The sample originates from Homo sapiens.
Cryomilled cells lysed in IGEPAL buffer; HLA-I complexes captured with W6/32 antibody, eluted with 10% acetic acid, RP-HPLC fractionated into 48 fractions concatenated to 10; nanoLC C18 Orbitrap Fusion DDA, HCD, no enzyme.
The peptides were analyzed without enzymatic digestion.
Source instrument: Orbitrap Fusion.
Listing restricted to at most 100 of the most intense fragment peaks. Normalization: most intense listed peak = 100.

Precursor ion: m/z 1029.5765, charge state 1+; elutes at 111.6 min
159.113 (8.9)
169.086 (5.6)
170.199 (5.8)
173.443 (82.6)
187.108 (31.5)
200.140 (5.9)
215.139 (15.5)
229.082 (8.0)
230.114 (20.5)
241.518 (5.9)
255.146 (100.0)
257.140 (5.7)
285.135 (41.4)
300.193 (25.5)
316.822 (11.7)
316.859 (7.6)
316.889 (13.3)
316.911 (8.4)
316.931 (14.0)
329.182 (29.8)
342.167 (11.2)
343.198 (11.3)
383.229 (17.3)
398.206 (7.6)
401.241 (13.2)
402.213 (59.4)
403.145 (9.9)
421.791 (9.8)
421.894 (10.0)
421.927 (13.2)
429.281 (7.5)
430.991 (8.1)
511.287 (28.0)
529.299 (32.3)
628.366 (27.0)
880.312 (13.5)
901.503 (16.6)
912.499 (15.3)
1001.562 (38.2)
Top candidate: SVITQVFHV
Match confidence: 99%
Calculated mass: 1028.5655 Da
Share of listed intensity explained: 61%
Bond coverage: 7 of 8
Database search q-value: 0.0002
Protein: Vigilin (HDLBP, Q00341)
Residues: 74-82
Order not shown by the fragments: S1-V2
Explained peaks: y2 = 255.146 | y3 = 402.213 | b2 = 187.108 | b3 = 300.193 | b4 = 401.241 | b5 = 529.299 | b6 = 628.366 | b8 = 912.499 | b4-H2O = 383.229 | b5-H2O = 511.287 | a2 = 159.113 | internal-IT = 215.139 | internal-TQ = 230.114 | internal-FH-CO = 257.140 | internal-FH = 285.135 | internal-TQV = 329.182 | internal-ITQ = 343.198